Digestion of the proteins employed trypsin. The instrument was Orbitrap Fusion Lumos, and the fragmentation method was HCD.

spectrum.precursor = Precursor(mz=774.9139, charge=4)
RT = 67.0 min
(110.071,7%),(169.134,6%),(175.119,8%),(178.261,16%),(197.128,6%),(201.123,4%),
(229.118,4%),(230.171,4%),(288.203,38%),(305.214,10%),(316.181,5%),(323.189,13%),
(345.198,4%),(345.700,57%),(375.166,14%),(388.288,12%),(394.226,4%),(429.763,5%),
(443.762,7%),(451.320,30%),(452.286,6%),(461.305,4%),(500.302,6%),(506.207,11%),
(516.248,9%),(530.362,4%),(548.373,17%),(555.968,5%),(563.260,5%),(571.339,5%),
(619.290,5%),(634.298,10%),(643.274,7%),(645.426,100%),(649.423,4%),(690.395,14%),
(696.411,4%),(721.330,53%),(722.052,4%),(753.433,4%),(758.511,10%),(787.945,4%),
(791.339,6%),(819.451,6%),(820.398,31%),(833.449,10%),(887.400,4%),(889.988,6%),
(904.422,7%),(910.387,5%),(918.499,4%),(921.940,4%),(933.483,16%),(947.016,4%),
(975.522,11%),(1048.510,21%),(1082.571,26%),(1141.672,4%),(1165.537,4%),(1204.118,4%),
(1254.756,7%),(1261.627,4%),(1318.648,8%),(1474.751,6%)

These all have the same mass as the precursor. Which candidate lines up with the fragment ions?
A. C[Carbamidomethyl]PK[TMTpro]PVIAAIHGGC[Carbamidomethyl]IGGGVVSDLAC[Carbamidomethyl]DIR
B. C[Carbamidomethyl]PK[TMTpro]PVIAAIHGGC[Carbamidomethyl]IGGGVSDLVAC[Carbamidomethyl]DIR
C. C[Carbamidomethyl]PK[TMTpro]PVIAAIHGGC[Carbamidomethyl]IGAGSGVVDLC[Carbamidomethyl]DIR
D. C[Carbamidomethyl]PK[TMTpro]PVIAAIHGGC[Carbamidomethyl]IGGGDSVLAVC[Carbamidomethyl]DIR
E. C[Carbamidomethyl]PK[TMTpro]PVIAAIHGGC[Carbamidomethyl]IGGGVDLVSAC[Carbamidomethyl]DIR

E, namely C[Carbamidomethyl]PK[TMTpro]PVIAAIHGGC[Carbamidomethyl]IGGGVDLVSAC[Carbamidomethyl]DIR. Matched ions (b and y): 25 for A, 25 for B, 21 for C, 23 for D and 30 for E.

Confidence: good, 90%
Assigned peaks: 175.119 -> y1 | 288.203 -> y2 | 563.260 -> y4 | 634.298 -> y5 | 721.330 -> y6 | 820.398 -> y7 | 933.483 -> y8 | 1048.510 -> y9 | 1261.627 -> y12 | 1318.648 -> y13 | 921.940 -> y18^2 | 1204.118 -> y24^2 | 690.395 -> b3 | 345.700 -> b3^2 | 394.226 -> b4^2 | 443.762 -> b5^2 | 500.302 -> b6^2 | 1141.672 -> b8 | 571.339 -> b8^2 | 1254.756 -> b9 | 696.411 -> b10^2 | 753.433 -> b12^2 | 833.449 -> b13^2 | 555.968 -> b13^3 | 889.988 -> b14^2 | 918.499 -> b15^2 | 947.016 -> b16^2 | 975.522 -> b17^2 | 1082.571 -> b19^2 | 722.052 -> b19^3 | 516.248 -> y9-NH3^2 | 169.134 -> internal PV-CO | 197.128 -> internal PV | 201.123 -> internal DL-CO | 229.118 -> internal DL | 452.286 -> internal PVIAA | 530.362 -> internal PK[TMTpro] | 110.071 -> immonium H | 305.214 -> tag ion